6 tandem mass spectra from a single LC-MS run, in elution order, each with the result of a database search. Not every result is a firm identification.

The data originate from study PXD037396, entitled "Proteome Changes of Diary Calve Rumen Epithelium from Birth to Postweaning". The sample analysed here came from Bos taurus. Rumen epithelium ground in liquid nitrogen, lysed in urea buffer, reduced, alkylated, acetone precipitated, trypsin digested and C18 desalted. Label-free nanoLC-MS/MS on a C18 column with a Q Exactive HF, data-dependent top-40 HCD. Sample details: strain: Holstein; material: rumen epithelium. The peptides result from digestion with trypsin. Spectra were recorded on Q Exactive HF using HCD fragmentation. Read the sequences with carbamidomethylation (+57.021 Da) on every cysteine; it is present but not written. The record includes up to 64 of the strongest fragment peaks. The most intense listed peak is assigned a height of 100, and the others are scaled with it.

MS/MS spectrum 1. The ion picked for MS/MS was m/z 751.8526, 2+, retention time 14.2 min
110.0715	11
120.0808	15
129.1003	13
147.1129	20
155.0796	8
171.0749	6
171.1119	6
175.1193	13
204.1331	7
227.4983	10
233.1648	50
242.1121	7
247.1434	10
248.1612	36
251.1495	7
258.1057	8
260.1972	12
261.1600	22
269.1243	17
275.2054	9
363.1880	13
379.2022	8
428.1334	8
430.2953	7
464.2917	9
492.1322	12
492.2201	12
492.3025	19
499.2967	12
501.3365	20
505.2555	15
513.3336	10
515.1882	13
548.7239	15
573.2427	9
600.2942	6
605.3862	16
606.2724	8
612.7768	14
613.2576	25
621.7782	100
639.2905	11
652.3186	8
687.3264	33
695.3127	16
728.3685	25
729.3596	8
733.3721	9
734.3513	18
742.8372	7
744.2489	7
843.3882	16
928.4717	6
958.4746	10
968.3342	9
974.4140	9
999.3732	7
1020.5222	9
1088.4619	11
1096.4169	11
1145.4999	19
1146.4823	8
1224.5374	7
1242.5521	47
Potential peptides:
* IFPGNMDNN(+0.98)SHKK 0.80
* IFPGNMDN(+0.98)NSHKK 0.20
Taxon: Bos taurus
Measured neutral mass: 1501.691 Da
Annotation, assuming the first:
- 110.0715: imm. H
- 120.0808: imm. F
- 129.1003: y1-H2O
- 147.1129: y1
- 155.0796: internal PG
- 233.1648: a2
- 261.1600: b2
- 269.1243: internal PGN
- 275.2054: y2
- 499.2967: y4
- 515.1882: internal PGNMD
- 573.2427: y10^2+
- 612.7768: y11-H2O^2+
- 613.2576: y11-NH3^2+
- 621.7782: y11^2+
- 695.3127: y12^2+
- 728.3685: y6
- 742.8372: p-H2O^2+
- 843.3882: y7
- 1088.4619: y9
- 1145.4999: y10
- 1224.5374: y11-H2O
- 1242.5521: y11

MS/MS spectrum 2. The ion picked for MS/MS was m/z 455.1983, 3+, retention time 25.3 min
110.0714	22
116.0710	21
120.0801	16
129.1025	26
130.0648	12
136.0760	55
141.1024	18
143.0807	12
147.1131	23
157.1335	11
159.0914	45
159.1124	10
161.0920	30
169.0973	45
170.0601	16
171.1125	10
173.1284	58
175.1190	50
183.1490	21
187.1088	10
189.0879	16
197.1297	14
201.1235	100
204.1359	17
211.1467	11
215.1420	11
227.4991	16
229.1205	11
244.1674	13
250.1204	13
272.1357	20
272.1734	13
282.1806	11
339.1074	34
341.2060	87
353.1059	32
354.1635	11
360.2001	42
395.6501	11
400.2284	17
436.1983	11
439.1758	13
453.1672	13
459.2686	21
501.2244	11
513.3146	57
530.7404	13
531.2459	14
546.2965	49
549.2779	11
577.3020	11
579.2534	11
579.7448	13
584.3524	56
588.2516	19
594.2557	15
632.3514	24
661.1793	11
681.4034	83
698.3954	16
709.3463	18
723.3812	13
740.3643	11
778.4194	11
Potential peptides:
* STDAYELSVANR and a calcium ion in place of two protons (+37.947 Da), position not fixed by the fragments 0.90
Measured neutral mass: 1362.573 Da
Annotation:
- 136.0760: imm. Y
- 161.0920: a2
- 175.1190: y1
- 189.0879: b2
- 272.1357: y2-NH3
- 354.1635: y9^3+
- 360.2001: y3
- 459.2686: y4
- 530.7404: y9^2+
- 531.2459: y9^2+ 13C
- 546.2965: y5
- 579.2534: y10-H2O^2+
- 579.7448: y10-NH3^2+
- 588.2516: y10^2+

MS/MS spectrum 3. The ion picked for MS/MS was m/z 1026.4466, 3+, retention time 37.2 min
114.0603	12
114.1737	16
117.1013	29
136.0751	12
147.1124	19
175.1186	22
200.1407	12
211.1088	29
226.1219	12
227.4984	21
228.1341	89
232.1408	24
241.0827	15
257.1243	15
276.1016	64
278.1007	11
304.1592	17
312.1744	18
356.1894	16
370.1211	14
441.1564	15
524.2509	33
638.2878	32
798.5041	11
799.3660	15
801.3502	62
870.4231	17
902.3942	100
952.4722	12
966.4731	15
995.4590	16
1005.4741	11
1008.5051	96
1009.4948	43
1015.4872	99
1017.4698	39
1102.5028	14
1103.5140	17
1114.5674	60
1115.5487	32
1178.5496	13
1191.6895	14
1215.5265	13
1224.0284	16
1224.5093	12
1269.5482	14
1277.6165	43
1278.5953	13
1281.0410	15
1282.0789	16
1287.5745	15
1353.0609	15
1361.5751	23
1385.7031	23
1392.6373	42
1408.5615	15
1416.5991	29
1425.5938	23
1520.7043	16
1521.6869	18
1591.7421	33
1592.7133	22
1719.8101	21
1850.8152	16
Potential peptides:
* VQQCDQDN(+0.98)THMQAQDYVLTYNYEGR 0.80
* VQQCDQDNTHMQAQDYVLTYNYEGR isolated at M+1 0.10
Taxon: Bos taurus
Measured neutral mass: 3076.318 Da
Annotation, assuming the first:
- 136.0751: imm. Y
- 175.1186: y1
- 200.1407: a2
- 211.1088: b2-NH3
- 228.1341: b2
- 232.1408: y2
- 257.1243: internal QQ
- 356.1894: b3
- 524.2509: y4
- 638.2878: y5
- 801.3502: y6
- 902.3942: y7
- 1015.4872: y8
- 1102.5028: y18^2+
- 1114.5674: y9
- 1215.5265: y20-NH3^2+
- 1224.0284: y20^2+
- 1277.6165: y10
- 1353.0609: y22-NH3^2+
- 1361.5751: y22^2+
- 1392.6373: y11
- 1416.5991: y23-H2O^2+
- 1425.5938: y23^2+
- 1520.7043: y12
- 1591.7421: y13
- 1719.8101: y14
- 1850.8152: y15

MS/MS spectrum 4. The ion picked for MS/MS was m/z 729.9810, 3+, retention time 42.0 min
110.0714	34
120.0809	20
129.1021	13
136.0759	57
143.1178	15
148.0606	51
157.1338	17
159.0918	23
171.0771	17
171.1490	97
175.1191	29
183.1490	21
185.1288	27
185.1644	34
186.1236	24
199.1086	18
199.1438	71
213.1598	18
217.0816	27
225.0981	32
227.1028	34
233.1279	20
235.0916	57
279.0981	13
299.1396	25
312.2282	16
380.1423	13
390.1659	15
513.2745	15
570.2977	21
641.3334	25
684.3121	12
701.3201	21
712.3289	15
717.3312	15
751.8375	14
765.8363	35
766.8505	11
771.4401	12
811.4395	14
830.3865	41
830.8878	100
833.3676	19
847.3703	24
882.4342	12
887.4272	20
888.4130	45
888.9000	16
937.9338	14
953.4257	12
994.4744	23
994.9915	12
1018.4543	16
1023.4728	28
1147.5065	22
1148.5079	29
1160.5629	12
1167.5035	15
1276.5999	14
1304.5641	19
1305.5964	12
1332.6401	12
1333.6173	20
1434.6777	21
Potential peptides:
* YYDFQHVVDHPEYPYSE 0.98
Share of listed intensity explained: 27%
Taxon: Bos taurus
Measured neutral mass: 2186.921 Da
Annotation:
- 110.0714: imm. H
- 120.0809: imm. F
- 136.0759: imm. Y
- 148.0606: y1
- 217.0816: y2-H2O
- 235.0916: y2
- 299.1396: a2
- 380.1423: y3-H2O
- 390.1659: internal PEY
- 701.3201: b11^2+
- 765.8363: b12^2+
- 847.3703: b13^2+
- 953.4257: b7
- 1167.5035: b9
- 1304.5641: b10

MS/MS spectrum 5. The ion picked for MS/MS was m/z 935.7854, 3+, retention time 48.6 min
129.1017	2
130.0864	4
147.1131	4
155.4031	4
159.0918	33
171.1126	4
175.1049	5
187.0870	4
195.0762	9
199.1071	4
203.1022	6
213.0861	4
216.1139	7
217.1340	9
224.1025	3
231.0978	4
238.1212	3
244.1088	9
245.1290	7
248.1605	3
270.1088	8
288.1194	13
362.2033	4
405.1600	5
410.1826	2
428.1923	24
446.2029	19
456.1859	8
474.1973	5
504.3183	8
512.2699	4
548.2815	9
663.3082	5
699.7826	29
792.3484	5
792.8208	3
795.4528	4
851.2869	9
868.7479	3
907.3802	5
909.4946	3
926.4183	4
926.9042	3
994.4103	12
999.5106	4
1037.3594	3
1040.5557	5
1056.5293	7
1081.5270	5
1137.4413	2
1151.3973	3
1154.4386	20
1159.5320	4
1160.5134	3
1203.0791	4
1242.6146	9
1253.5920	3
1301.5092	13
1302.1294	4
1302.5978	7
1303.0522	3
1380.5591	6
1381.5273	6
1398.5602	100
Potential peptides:
* TTPTGWTLDQCIQTGVDNPGHPFIK + a sodium ion in place of a proton (+21.982 Da) (site open) 0.40
Measured neutral mass: 2804.334 Da
Annotation:
- 129.1017: y1-H2O
- 130.0864: y1-NH3
- 147.1131: y1
- 159.0918: imm. W
- 175.1049: a2
- 203.1022: b2
- 504.3183: y4
- 795.4528: y7
- 909.4946: y8
- 1081.5270: y19^2+
- 1203.0791: y21^2+
- 1253.5920: y22^2+
- 1302.1294: y23^2+

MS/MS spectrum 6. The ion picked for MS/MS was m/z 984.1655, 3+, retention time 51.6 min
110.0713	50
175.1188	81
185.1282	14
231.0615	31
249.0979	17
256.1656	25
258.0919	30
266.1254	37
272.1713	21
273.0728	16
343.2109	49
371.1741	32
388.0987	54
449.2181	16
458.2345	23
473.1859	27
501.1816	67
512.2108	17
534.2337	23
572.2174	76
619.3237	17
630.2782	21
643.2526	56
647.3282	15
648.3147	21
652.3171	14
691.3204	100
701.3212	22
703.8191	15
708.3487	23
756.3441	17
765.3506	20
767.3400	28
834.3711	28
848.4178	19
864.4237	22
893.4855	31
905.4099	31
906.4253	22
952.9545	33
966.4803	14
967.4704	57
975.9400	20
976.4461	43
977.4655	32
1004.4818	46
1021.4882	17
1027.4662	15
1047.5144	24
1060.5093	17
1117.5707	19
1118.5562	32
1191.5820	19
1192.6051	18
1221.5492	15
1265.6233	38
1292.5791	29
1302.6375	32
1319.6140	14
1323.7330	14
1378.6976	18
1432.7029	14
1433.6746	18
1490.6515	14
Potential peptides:
* SHGTEPGVVLTLGQGDVGQLGLGENVMER isolated at M+1 0.90
Share of listed intensity explained: 18%
Taxon: Bos taurus
Measured neutral mass: 2949.475 Da (M+1 peak)
Annotation:
- 110.0713: imm. H
- 175.1188: y1
- 512.2108: b5
- 648.3147: y5
- 765.3506: b8
- 834.3711: y7
- 864.4237: b9
- 1004.4818: y9
- 1117.5707: y10
- 1302.6375: y12